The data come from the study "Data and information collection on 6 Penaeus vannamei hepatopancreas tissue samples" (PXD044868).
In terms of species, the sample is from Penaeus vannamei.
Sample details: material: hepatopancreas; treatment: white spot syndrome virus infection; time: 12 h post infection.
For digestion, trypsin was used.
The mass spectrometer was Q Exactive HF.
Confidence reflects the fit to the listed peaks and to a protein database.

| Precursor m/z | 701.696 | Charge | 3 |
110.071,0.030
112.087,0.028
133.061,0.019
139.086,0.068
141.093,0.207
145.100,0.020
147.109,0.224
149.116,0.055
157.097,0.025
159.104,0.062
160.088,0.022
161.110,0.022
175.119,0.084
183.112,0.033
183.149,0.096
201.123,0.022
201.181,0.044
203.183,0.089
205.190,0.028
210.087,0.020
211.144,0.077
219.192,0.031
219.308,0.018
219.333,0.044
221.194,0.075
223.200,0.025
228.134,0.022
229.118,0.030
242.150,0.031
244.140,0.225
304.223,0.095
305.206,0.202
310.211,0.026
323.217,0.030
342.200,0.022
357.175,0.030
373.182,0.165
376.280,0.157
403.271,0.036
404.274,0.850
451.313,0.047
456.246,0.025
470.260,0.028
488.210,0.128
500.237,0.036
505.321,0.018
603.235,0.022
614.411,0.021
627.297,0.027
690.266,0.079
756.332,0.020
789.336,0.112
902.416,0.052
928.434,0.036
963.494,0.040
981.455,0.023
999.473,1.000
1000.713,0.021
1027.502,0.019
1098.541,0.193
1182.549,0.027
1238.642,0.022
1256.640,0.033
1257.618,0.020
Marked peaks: 451.313 (y1) | 928.434 (y5) | 1027.502 (y6) | 505.321 (b2) | 963.494 (b6)
Candidate: [iTRAQ8plex]-SLSEQNLVDC[Carbamidomethyl]SDK[iTRAQ8plex] (prob. 0.45)
Observed mass: 2102.066 Da